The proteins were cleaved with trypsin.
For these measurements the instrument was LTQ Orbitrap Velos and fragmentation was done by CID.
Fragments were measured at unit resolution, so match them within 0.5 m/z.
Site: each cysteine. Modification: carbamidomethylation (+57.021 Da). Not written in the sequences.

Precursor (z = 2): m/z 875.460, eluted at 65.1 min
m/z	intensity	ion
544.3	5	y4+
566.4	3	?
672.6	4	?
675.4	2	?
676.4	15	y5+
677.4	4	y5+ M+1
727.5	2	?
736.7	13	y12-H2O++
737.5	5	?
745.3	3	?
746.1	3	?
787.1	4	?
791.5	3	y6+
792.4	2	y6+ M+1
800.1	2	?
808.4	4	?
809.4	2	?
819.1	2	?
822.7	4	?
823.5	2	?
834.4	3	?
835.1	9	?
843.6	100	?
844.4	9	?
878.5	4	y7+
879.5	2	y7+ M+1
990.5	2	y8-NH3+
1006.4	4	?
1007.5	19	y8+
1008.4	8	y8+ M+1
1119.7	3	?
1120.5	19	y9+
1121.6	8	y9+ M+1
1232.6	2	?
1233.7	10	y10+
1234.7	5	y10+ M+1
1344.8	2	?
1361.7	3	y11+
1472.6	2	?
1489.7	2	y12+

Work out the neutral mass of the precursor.
The neutral mass is 1748.905 Da, from (m/z − 1.00728) × 2.

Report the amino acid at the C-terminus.
Arginine, symbol R.

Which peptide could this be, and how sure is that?
LM(+15.99)QQLLESDK(+4.03)YAER(+6.02)
Est. probability: 99%
Next best: none found

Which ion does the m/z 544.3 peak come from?
The ion y4+ gives the peak at m/z 544.3; it corresponds to the last 4 residues (YAER), charge 1+.